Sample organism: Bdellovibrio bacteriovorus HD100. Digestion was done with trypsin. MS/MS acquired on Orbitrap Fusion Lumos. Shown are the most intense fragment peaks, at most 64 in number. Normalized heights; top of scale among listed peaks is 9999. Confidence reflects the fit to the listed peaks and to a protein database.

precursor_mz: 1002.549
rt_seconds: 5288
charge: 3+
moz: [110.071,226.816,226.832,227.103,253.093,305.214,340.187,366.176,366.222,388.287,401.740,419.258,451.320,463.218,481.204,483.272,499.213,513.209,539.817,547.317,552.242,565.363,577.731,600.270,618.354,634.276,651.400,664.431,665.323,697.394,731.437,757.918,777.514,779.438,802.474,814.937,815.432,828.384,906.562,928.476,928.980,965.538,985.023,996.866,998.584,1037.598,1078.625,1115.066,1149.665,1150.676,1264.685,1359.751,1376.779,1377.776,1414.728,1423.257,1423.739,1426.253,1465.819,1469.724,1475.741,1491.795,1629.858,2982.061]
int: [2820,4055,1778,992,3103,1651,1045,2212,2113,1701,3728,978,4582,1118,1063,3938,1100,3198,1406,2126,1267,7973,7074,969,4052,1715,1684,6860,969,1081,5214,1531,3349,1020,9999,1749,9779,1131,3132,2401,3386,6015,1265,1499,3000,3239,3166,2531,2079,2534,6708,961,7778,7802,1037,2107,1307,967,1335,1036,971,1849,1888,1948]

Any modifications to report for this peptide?
Yes, as follows: a TMTpro tag on the N-terminus and a TMTpro tag on K21.

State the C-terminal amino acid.
K, lysine.

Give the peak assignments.
451.320 is y1, 565.363 is y2, 664.431 is y3, 777.514 is y4, 906.562 is y5, 1037.598 is y6, 1150.676 is y7, 1376.779 is y9, 1491.795 is y10, 814.937 is y11 2+, 419.258 is b1, 547.317 is b2, 618.354 is b3, 731.437 is b4, 802.474 is b5, 965.538 is b6, 1078.625 is b7, 1149.665 is b8, 1264.685 is b9, 1377.776 is b10, 757.918 is b11 2+, 1629.858 is b12, 815.432 is b12 2+, 928.476 is b14 2+, 985.023 is b15 2+, 1115.066 is b17 2+, 1359.751 is b10-H2O, 996.866 is p-NH3 3+, 227.103 is PE internal, 253.093 is HD internal, 340.187 is PEI internal, 366.176 is DLH internal, 463.218 is YLAD internal, 481.204 is DLHD internal, 600.270 is PEIME internal, 110.071 is imm H, 305.214 is cleaved tag, 928.980 is b14 2+ isotope

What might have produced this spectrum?
1. [TMTpro]-NQALAYLADLHDPEIMEIVNK[TMTpro], 99%

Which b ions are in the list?
b1, b2, b3, b4, b5, b6, b7, b8, b9, b10, b11, b12, b14, b15 and b17.

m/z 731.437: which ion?
The peak at m/z 731.437 comes from b4, that is, the first 4 residues (NQAL), charge 1+.